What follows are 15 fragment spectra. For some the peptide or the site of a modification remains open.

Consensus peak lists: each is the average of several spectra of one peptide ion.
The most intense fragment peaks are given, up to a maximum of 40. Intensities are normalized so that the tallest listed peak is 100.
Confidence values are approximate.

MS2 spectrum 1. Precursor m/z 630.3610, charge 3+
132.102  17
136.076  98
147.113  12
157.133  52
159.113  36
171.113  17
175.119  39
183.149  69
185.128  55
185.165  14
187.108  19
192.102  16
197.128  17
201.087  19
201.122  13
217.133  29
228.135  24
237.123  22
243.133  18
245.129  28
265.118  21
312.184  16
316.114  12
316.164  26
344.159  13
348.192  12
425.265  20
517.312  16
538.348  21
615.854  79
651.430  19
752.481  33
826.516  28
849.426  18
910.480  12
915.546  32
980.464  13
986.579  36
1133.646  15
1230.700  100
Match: IAYTPIPFAYTLILHR
Confidence: secure
Other contenders: none
Calculated mass: 1888.0611 Da
Peaks accounted for: 175.119 -> y1, 425.265 -> y3, 538.348 -> y4, 651.430 -> y5, 752.481 -> y6, 915.546 -> y7, 986.579 -> y8, 1133.646 -> y9, 1230.700 -> y10, 615.854 -> y10^2+, 185.128 -> b2, 348.192 -> b3, 157.133 -> a2, 217.133 -> internal PF-CO, 237.123 -> internal YT-CO, 245.129 -> internal PF, 265.118 -> internal YT, 316.164 -> internal PFA, 136.076 -> imm. Y

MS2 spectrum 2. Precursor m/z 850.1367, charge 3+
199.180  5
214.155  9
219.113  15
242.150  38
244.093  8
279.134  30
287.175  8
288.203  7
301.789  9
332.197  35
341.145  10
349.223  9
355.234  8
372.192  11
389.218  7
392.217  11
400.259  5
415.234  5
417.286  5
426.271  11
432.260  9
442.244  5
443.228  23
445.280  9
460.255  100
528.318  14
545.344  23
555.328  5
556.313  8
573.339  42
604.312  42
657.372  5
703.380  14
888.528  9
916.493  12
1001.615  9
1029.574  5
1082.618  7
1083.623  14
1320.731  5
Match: IIQSHPVLIGFDQAINVVPGMTAK
Confidence: probable
Other contenders: none
Calculated mass: 2547.3883 Da
Peaks accounted for: 604.312 -> y6, 703.380 -> y7, 916.493 -> y9, 1029.574 -> y10, 355.234 -> b3, 888.528 -> b8, 1001.615 -> b9, 1320.731 -> b12, 199.180 -> a2, 426.271 -> internal INVV

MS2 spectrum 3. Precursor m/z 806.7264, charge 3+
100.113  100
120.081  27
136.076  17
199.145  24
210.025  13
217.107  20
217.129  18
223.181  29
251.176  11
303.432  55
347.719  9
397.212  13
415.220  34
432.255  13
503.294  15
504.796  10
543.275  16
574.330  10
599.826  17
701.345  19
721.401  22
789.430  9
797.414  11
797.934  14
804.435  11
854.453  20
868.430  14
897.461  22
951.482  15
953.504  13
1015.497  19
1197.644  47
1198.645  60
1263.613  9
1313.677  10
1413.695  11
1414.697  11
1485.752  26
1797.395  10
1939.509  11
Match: KDEAVSAPVYDDLFM[Oxidation]FAALGSR
Confidence: probable
Other contenders: none
Calculated mass: 2417.1573 Da
Peaks accounted for: 432.255 -> y4, 503.294 -> y5, 574.330 -> y6, 721.401 -> y7, 868.430 -> y8, 1015.497 -> y9, 543.275 -> b5, 701.345 -> b7, 897.461 -> b9, 415.220 -> y4-NH3, 804.435 -> y8-CH4SO, 120.081 -> imm. F, 136.076 -> imm. Y

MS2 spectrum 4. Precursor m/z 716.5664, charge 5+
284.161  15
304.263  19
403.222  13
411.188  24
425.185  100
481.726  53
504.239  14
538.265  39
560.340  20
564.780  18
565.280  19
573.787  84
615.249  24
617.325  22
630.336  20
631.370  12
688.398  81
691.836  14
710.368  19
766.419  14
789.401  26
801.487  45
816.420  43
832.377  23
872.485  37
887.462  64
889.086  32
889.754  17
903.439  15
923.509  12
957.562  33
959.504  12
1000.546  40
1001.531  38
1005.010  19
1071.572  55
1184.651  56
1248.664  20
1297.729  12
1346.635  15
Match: IQQN[Deamidated]SSHWQPLPEYHREDFTIGILGAGVLGSK
Confidence: uncertain
Other contenders: none
Peaks accounted for: 560.340 -> y6, 631.370 -> y7, 688.398 -> y8, 801.487 -> y9, 832.377 -> b20^3+, 889.086 -> b22^3+

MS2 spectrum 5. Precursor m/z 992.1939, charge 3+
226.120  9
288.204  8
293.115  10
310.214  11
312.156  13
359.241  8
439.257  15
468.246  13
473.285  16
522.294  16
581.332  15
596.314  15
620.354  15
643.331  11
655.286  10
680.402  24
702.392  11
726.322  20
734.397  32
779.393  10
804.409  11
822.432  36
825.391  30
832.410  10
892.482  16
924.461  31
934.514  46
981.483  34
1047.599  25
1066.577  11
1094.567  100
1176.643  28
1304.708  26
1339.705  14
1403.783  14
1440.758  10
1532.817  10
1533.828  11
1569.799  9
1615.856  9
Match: IN[Deamidated]GSFHAVVGLPLVETYELLSNFNALR
Confidence: probable
Other contenders: none
Calculated mass: 2973.5600 Da
Peaks accounted for: 288.204 -> y2, 359.241 -> y3, 473.285 -> y4, 620.354 -> y5, 734.397 -> y6, 934.514 -> y8, 1047.599 -> y9, 1176.643 -> y10, 1339.705 -> y11, 1440.758 -> y12, 1569.799 -> y13, 804.409 -> y7-NH3, 310.214 -> internal PLV, 439.257 -> internal PLVE

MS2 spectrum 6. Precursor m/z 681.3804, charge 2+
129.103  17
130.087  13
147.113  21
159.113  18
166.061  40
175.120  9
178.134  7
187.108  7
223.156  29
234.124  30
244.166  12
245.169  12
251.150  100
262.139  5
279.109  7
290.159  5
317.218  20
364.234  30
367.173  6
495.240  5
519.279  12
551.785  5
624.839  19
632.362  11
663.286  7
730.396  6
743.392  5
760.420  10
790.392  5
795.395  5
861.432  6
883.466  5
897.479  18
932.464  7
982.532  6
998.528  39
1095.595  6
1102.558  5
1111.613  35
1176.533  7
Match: IHITHQISDGLK
Confidence: secure
Other contenders: none
Calculated mass: 1360.7463 Da
Peaks accounted for: 147.113 -> y1, 317.218 -> y3, 519.279 -> y5, 632.362 -> y6, 760.420 -> y7, 897.479 -> y8, 998.528 -> y9, 1111.613 -> y10, 624.839 -> y11^2+, 251.150 -> b2, 364.234 -> b3, 730.396 -> b6, 1102.558 -> b10, 551.785 -> b10^2+, 129.103 -> y1-H2O, 130.087 -> y1-NH3, 743.392 -> y7-NH3, 223.156 -> a2, 367.173 -> internal THQ

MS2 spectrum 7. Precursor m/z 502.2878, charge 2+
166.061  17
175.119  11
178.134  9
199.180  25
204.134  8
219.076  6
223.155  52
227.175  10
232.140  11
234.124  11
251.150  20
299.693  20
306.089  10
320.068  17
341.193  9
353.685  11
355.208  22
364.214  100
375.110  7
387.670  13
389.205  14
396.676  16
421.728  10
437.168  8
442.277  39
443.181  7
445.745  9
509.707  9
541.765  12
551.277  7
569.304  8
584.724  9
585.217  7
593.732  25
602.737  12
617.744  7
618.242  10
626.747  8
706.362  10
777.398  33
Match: IIAHIDHGK
Confidence: secure
Other contenders: none
Calculated mass: 1002.5611 Da
Peaks accounted for: 204.134 -> y2, 341.193 -> y3, 569.304 -> y5, 706.362 -> y6, 353.685 -> y6^2+, 777.398 -> y7, 389.205 -> y7^2+, 445.745 -> y8^2+, 227.175 -> b2, 199.180 -> a2

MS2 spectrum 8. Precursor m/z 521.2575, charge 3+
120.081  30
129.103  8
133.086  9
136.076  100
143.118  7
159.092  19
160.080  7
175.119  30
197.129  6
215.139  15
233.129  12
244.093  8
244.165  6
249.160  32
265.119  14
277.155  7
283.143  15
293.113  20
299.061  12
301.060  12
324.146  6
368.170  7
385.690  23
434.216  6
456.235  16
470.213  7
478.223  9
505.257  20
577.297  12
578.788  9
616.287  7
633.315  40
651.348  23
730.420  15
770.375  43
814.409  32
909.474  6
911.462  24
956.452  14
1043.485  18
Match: IYELSWHQAMQR
Confidence: secure
Other contenders: none
Calculated mass: 1560.7507 Da
Peaks accounted for: 175.119 -> y1, 434.216 -> y3, 505.257 -> y4, 633.315 -> y5, 770.375 -> y6, 385.690 -> y6^2+, 956.452 -> y7, 1043.485 -> y8, 578.788 -> y9^2+, 277.155 -> b2, 616.287 -> y5-NH3, 470.213 -> y7-NH3^2+, 249.160 -> a2, 265.119 -> internal YE-CO, 293.113 -> internal YE, 324.146 -> internal WH, 136.076 -> imm. Y, 159.092 -> imm. W

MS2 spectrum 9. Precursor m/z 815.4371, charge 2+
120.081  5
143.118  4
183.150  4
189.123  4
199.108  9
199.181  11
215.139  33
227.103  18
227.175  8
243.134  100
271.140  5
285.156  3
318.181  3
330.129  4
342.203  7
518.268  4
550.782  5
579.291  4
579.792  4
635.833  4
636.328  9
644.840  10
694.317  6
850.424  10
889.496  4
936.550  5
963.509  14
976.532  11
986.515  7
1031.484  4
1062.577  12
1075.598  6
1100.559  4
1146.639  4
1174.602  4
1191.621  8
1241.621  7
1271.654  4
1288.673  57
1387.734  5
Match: IEVPEVLRPYMNGL
Confidence: secure
Other contenders: none
Calculated mass: 1628.8596 Da
Peaks accounted for: 189.123 -> y2, 694.317 -> y6, 850.424 -> y7, 963.509 -> y8, 1062.577 -> y9, 1191.621 -> y10, 1288.673 -> y11, 644.840 -> y11^2+, 1387.734 -> y12, 243.134 -> b2, 342.203 -> b3, 936.550 -> b8, 285.156 -> y3-H2O, 1174.602 -> y10-NH3, 1271.654 -> y11-NH3, 635.833 -> y11-H2O^2+, 636.328 -> y11-NH3^2+, 215.139 -> a2, 199.108 -> internal PE-CO, 227.103 -> internal PE

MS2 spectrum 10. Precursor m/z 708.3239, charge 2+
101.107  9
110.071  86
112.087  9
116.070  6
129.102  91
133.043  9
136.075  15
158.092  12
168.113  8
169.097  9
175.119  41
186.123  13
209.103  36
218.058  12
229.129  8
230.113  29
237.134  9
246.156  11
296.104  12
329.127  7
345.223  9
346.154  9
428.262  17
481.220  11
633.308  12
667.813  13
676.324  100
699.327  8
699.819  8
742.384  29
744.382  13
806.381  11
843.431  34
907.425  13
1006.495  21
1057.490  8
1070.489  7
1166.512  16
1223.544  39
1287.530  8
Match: KGC[Carbamidomethyl]YTGQEM[Oxidation]VAR
Confidence: secure
Other contenders: none
Calculated mass: 1414.6333 Da
Peaks accounted for: 175.119 -> y1, 246.156 -> y2, 345.223 -> y3, 806.381 -> y7, 907.425 -> y8, 1070.489 -> y9, 186.123 -> b2, 346.154 -> b3, 158.092 -> y1-NH3, 229.129 -> y2-NH3, 428.262 -> y4-CH4SO, 742.384 -> y7-CH4SO, 843.431 -> y8-CH4SO, 1006.495 -> y9-CH4SO, 1166.512 -> y10-CH4SO, 1223.544 -> y11-CH4SO, 168.113 -> b2-H2O, 169.097 -> b2-NH3, 329.127 -> b3-NH3, 101.107 -> a1, 676.324 -> precursor-CH4SO^2+, 112.087 -> imm. R-NH3, 133.043 -> imm. C(cam), 136.075 -> imm. Y

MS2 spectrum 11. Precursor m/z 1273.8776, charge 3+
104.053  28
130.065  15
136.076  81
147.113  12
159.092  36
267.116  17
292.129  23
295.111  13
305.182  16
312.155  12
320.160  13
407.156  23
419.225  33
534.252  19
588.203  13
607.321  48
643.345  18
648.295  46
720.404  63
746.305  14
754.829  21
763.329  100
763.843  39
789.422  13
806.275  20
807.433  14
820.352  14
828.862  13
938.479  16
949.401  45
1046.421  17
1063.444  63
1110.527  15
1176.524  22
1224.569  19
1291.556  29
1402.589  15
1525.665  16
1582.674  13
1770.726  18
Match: ILDHGAISMGDNWDMMYVGMYQDINWDNDNGTK
Confidence: secure
Other contenders: none
Calculated mass: 3818.6110 Da
Peaks accounted for: 147.113 -> y1, 305.182 -> y3, 419.225 -> y4, 534.252 -> y5, 648.295 -> y6, 763.329 -> y7, 949.401 -> y8, 1063.444 -> y9, 1176.524 -> y10, 1291.556 -> y11, 1582.674 -> y13, 1770.726 -> y15, 607.321 -> b6, 720.404 -> b7, 807.433 -> b8, 938.479 -> b9, 1110.527 -> b11, 1224.569 -> b12, 1525.665 -> b14, 828.862 -> b15^2+, 1046.421 -> y9-NH3, 1402.589 -> y12-NH3, 789.422 -> b8-H2O, 754.829 -> b14-NH3^2+, 820.352 -> b15-NH3^2+, 267.116 -> internal MY-CO, 292.129 -> internal YQ, 295.111 -> internal MY, 320.160 -> internal YVG, 407.156 -> internal YQD, 104.053 -> imm. M, 136.076 -> imm. Y, 159.092 -> imm. W

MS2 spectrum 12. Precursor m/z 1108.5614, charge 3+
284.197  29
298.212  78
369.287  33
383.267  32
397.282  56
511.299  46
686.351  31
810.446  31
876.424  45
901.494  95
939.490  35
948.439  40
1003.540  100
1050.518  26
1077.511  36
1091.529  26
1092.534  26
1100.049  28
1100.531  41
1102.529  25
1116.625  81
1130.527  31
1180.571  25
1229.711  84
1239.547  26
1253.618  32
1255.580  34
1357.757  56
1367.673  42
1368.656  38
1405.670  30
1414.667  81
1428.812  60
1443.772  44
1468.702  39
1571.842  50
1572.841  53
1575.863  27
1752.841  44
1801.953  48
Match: ILAVVPHGEIEAVDQPWTN[Deamidated]WQEALDHVQK
Confidence: probable
Other contenders: none
Calculated mass: 3322.6622 Da
Peaks accounted for: 511.299 -> y4, 810.446 -> y7, 939.490 -> y8, 1253.618 -> y10, 1368.656 -> y11, 1752.841 -> y14, 1414.667 -> y24^2+, 298.212 -> b3, 397.282 -> b4, 1443.772 -> b14, 1571.842 -> b15, 1050.518 -> y9-NH3, 1405.670 -> y24-H2O^2+, 369.287 -> a4, 284.197 -> internal LAV, 383.267 -> internal LAVV, 1572.841 -> b15 M+1

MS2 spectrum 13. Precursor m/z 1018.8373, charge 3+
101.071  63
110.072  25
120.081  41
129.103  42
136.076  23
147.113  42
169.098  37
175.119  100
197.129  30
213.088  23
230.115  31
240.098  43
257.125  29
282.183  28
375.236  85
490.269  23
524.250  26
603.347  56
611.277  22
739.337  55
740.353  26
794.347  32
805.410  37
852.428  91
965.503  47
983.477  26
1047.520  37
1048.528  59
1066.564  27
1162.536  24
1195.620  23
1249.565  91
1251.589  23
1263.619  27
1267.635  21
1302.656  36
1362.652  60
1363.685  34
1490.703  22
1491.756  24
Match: ISN[Deamidated]AHSQLLTQ[Deamidated]LQQQLSDNQSDIDSLR
Confidence: favoured
Other contenders: ISN[Deamidated]AHSQLLTQLQ[Deamidated]QQLSDNQSDIDSLR (outside chance); ISN[Deamidated]AHSQLLTQLQQ[Deamidated]QLSDNQSDIDSLR (outside chance)
The peaks do not settle the modification site.
Peaks accounted for (top candidate): 175.119 -> y1, 375.236 -> y3, 490.269 -> y4, 603.347 -> y5, 805.410 -> y7, 1047.520 -> y9, 1162.536 -> y10, 1249.565 -> y11, 1362.652 -> y12, 1490.703 -> y13, 524.250 -> b5, 611.277 -> b6, 739.337 -> b7, 852.428 -> b8, 965.503 -> b9, 1066.564 -> b10, 1195.620 -> b11, 1048.528 -> b10-H2O, 257.125 -> internal QQ, 101.071 -> imm. Q, 110.072 -> imm. H

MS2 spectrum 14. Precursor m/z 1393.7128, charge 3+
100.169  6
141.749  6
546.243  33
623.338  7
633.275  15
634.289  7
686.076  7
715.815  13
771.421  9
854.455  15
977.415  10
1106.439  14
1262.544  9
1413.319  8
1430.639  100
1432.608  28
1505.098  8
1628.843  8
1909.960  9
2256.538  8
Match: ITALGDTVTIQALSGNGEALLALLDNALPAGVESEQSPNC[Carbamidomethyl]R
Confidence: uncertain
Other contenders: none
Peaks accounted for: 546.243 -> y4, 633.275 -> y5, 977.415 -> y8, 1106.439 -> y9, 1262.544 -> y11, 1430.639 -> y13, 715.815 -> y13^2+, 771.421 -> b8, 854.455 -> b9-H2O, 634.289 -> y5 M+1

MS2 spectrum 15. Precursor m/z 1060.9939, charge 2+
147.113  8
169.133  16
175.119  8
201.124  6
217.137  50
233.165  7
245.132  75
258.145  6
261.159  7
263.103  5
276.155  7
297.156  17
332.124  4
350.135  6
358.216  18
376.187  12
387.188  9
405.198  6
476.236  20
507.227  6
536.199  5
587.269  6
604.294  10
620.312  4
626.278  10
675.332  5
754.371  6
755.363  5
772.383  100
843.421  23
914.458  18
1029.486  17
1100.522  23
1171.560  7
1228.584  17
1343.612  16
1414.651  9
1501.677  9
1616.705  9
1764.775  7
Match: IMIFDSADGAADAAPAQAEEK
Confidence: secure
Other contenders: none
Calculated mass: 2119.9732 Da
Peaks accounted for: 147.113 -> y1, 276.155 -> y2, 405.198 -> y3, 476.236 -> y4, 604.294 -> y5, 675.332 -> y6, 772.383 -> y7, 843.421 -> y8, 914.458 -> y9, 1029.486 -> y10, 1100.522 -> y11, 1171.560 -> y12, 1228.584 -> y13, 1343.612 -> y14, 1414.651 -> y15, 1501.677 -> y16, 1616.705 -> y17, 245.132 -> b2, 358.216 -> b3, 620.312 -> b5, 258.145 -> y2-H2O, 387.188 -> y3-H2O, 587.269 -> y5-NH3, 754.371 -> y7-H2O, 755.363 -> y7-NH3, 217.137 -> a2, 233.165 -> internal IF-CO, 261.159 -> internal IF, 263.103 -> internal FD, 297.156 -> internal PAQ, 332.124 -> internal FDS-H2O, 350.135 -> internal FDS, 376.187 -> internal IFD, 507.227 -> internal MIFD, 626.278 -> internal PAQAEE

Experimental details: Material from Escherichia coli was analysed. How were the ions fragmented? By HCD.